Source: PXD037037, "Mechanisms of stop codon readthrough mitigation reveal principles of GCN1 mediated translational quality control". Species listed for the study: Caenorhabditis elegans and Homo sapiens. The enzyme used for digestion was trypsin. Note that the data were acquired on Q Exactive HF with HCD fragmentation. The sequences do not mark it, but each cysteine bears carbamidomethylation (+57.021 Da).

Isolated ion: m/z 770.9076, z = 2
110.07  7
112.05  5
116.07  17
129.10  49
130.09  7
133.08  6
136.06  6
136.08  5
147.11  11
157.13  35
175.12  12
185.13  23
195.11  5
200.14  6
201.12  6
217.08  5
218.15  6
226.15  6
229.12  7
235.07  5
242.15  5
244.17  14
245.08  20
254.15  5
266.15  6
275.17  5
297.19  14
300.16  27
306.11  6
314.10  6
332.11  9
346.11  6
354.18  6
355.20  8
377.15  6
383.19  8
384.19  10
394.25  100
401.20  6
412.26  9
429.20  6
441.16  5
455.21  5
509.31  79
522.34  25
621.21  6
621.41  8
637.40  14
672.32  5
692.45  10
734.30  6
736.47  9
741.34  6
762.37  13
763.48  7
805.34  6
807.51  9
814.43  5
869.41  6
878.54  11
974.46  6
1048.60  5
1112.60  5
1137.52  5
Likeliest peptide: ALDESM[Oxidation]AAVKPPAKP
Probability correct: 99%
Alternatives: none
Molecular formula: C67H113N17O22S | Share of listed intensity explained: 57% | Backbone bonds with an ion: 11 of 14 | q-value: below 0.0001 | From protein: glycogenin glucosyltransferase (gyg-2, O45819) | Organism: Caenorhabditis elegans | Measured neutral mass: 1539.801 Da | Stretches of unproven order: A1-L2, S5-M6, P12-A13
Labelled peaks:
- y1, 116.07
- y2, 244.17
- y4, 412.26
- y5, 509.31
- y6, 637.40
- y7, 736.47
- y8, 807.51
- y9, 878.54
- y11, 1112.60
- b2, 185.13
- b3, 300.16
- b4, 429.20
- b7, 734.30
- b8, 805.34
- y2-H2O, 226.15
- y3-H2O, 297.19
- y4-H2O, 394.25
- b8-CH4SO, 741.34
- a2, 157.13
- internal-AAV, 242.15
- internal-PPA, 266.15
- internal-SM[Oxidation]A, 306.11
- internal-DES-H2O, 314.10
- internal-DES, 332.11
- internal-SM[Oxidation]AA, 377.15